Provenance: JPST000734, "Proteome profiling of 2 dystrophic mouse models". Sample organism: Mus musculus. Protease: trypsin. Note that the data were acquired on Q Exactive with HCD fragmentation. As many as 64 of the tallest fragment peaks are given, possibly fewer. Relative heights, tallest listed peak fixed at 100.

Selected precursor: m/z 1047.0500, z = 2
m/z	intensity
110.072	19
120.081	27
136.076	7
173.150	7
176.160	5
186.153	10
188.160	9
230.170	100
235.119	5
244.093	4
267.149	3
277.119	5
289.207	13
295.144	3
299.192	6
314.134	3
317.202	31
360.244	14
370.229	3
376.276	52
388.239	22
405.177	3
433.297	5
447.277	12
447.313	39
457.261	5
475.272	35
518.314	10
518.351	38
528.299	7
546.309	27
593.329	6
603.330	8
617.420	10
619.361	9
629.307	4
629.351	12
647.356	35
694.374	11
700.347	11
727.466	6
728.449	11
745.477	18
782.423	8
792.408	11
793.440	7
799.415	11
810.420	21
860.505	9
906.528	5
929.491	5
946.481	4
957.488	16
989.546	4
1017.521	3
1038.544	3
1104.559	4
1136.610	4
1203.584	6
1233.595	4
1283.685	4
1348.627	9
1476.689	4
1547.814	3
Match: (tmt)-SASATYFFEDQVAAK(tmt) (confident)
Mods: a TMT 6/10/11-plex tag on the N-terminus and a TMT 6/10/11-plex tag on K15 | Chemical formula: C90[13C]8H147N19[15N]2O29 | Theoretical neutral mass: 2092.0883 Da | Precursor error: -1.3 ppm | Share of listed intensity explained: 81% | Organism: Mus musculus | Neutral mass: 2092.085 Da | Stretches of unproven order: none
Ion assignments: 120.08 = imm. F, 136.08 = imm. Y, 230.17 = intact tag, 244.09 = DQ internal, 267.15 = FF-CO internal, 277.12 = FE internal, 289.21 = a1, 295.14 = FF internal, 317.20 = b1, 360.24 = a2, 370.23 = b2-H2O, 376.28 = y1, 388.24 = b2, 447.28 = a3, 447.31 = y2, 457.26 = b3-H2O, 475.27 = b3, 518.31 = a4, 518.35 = y3, 528.30 = b4-H2O, 546.31 = b4, 617.42 = y4, 619.36 = a5, 629.35 = b5-H2O, 647.36 = b5, 728.45 = y5-NH3, 745.48 = y5, 782.42 = a6, 792.41 = b6-H2O, 810.42 = b6, 860.51 = y6, 929.49 = a7, 957.49 = b7, 989.55 = y7, 1038.54 = precursor-NH3^2, 1104.56 = b8, 1136.61 = y8, 1233.60 = b9, 1283.69 = y9, 1348.63 = b10, 1476.69 = b11